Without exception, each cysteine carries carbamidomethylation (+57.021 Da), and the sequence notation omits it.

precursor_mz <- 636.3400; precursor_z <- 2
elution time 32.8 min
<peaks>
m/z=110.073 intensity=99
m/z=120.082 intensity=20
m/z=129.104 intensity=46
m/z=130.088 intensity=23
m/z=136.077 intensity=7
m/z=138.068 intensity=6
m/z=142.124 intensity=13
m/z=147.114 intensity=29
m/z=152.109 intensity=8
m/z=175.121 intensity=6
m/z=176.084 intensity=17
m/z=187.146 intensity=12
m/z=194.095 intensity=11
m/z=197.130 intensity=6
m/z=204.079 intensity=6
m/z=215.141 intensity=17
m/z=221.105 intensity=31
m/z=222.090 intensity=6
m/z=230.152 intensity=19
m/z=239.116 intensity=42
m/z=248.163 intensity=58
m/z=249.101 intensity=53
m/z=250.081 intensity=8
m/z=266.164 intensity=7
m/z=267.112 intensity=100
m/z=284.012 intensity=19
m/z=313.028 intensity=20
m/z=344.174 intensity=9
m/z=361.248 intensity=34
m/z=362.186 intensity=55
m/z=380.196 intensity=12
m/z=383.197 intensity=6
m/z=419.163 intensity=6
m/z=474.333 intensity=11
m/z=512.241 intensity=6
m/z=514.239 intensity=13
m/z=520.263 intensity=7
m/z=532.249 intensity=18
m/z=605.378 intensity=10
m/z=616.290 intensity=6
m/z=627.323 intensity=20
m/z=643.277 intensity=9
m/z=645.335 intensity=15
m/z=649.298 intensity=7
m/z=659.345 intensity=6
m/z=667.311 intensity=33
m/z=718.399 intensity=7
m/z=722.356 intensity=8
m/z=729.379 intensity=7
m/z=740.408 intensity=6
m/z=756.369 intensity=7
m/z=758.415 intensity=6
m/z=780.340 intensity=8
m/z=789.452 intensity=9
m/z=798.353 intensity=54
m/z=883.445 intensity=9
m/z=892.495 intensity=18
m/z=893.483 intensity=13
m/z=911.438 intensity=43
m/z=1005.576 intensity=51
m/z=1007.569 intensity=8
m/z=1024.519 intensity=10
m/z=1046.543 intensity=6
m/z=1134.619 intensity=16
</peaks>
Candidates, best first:
1) HELGTEMIITK, likely, 65%
2) HEIGTEMIITK, unlikely, 30%
Observed mass: 1270.665 Da
Assigned peaks under the best match: b2 (267.112) | imm(H) (110.073) | y2 (248.163) | b3-H2O (362.186) | b7 (798.353) | b2-H2O (249.101) | y9 (1005.576) | y1-H2O (129.104) | b8 (911.438) | a2 (239.116) | y3 (361.248) | b6 (667.311) | y1 (147.114) | y1-NH3 (130.088) | y2-H2O (230.152) | y8 (892.495) | internal IT (215.141) | y10 (1134.619) | internal IT-CO (187.146) | b3 (380.196) | y4 (474.333) | y5 (605.378) | b9 (1024.519) | a8 (883.445) | b7-H2O (780.340) | b6-H2O (649.298) | internal IT-H2O (197.130) | internal GTEM (419.163)

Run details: Source organism: Homo sapiens. The technique used to fragment the peptides was HCD.